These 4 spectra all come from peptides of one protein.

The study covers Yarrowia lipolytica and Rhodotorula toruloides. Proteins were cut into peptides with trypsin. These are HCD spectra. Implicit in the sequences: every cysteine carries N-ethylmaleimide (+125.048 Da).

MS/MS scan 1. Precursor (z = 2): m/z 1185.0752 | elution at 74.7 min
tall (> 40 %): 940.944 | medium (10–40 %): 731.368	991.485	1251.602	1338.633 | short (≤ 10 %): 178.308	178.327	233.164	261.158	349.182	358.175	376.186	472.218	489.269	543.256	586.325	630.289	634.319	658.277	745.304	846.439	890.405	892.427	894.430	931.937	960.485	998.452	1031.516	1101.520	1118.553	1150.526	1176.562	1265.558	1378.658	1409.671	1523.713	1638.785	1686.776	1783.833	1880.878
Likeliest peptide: LFLDPPYNASPYPYPPSTSSR (confident)
Annotated peaks:
  940.944 y17++
  731.368 y7
  1251.602 y11
  991.485 y9
  1338.633 y12
  1031.516 b9
  1880.878 y17
  261.158 b2
  1118.553 b10
  233.164 a2
  630.289 int PPYNAS
  1409.671 y13
  1523.713 y14
  1783.833 y16
  1638.785 b14
  543.256 int PPYNA
  931.937 y17-H2O++
  1176.562 p-NH3++
  960.485 b8
  846.439 b7
  1378.658 b12
  634.319 y6
  472.218 int PPYN
  358.175 int PPY
  998.452 y18++
  489.269 b4
  349.182 y3
  1686.776 y15
  892.427 y16++
  1101.520 b10-NH3
  894.430 y8
  586.325 b5
  376.186 int FLD

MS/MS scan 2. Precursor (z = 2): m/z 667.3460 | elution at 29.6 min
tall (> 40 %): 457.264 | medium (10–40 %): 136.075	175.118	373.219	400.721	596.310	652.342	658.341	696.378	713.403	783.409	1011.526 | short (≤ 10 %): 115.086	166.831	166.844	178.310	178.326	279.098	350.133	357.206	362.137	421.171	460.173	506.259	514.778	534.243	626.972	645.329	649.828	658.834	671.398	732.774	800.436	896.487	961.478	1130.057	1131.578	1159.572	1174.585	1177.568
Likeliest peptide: AAYDLSPSRPTR (confident)
Annotated peaks:
  457.264 y8++
  658.341 p-H2O++
  696.378 y6-NH3
  783.409 y7-NH3
  175.118 y1
  596.310 y10++
  136.075 immonium Y
  373.219 y3
  1011.526 y9-NH3
  713.403 y6
  400.721 y7++
  1159.572 b11
  961.478 b9
  896.487 y8-NH3
  421.171 b4
  279.098 int YD
  658.834 p-NH3++
  350.133 int AYD
  506.259 y9-NH3++
  357.206 y6++
  514.778 y9++
  800.436 y7
  1174.585 y10-NH3
  1131.578 a11
  115.086 a2

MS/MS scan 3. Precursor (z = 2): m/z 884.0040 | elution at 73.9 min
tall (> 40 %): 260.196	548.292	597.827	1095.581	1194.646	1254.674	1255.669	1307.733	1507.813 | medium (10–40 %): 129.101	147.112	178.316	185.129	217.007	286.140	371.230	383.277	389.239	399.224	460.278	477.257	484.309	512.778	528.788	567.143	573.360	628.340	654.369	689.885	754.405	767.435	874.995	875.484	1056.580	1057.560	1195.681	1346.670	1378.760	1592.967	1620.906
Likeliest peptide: RLLPSAEEGAAVLAELK (confident)
Annotated peaks:
  1507.813 b15
  548.292 b11++
  597.827 b12++
  1194.646 b12
  260.196 y2
  1095.581 b11
  1307.733 b13
  654.369 b13++
  1378.760 b14
  1620.906 b16
  147.112 y1
  689.885 b14++
  874.995 p-H2O++
  573.360 y5
  460.278 y4
  371.230 y3-H2O
  754.405 b15++
  512.778 b10++
  767.435 b7
  389.239 y3
  185.129 int LA
  477.257 b9++
  383.277 b3
  875.484 p-NH3++
  129.101 y1-H2O

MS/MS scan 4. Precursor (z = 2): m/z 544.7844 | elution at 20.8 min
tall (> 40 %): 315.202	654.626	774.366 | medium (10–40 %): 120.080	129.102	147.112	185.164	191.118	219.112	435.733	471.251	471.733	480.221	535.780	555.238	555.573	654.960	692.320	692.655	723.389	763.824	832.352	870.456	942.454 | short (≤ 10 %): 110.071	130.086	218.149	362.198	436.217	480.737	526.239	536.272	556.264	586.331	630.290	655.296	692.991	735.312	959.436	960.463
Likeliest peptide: FAFHRDPAK (confident)
Annotated peaks:
  774.366 b6
  315.202 y3
  435.733 y7++
  942.454 b8
  147.112 y1
  723.389 y6
  120.080 immonium F
  535.780 p-H2O++
  471.733 b8++
  870.456 y7
  471.251 y8++
  191.118 a2
  129.102 y1-H2O
  219.112 b2
  586.331 y5
  110.071 immonium H
  362.198 y6++
  130.086 y1-NH3
  536.272 p-NH3++
  436.217 b7++
  218.149 y2
  556.264 int FHRD

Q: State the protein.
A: VLRF1 domain-containing protein (FGENESH: predicted gene_16.80, A0A0K3CQB2, Rhodotorula toruloides).

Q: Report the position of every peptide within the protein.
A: RLLPSAEEGAAVLAELK (213-229), LFLDPPYNASPYPYPPSTSSR (530-550), AAYDLSPSRPTR (551-562), FAFHRDPAK (567-575).

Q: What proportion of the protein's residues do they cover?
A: Sequence coverage: 59/694 residues, 9%.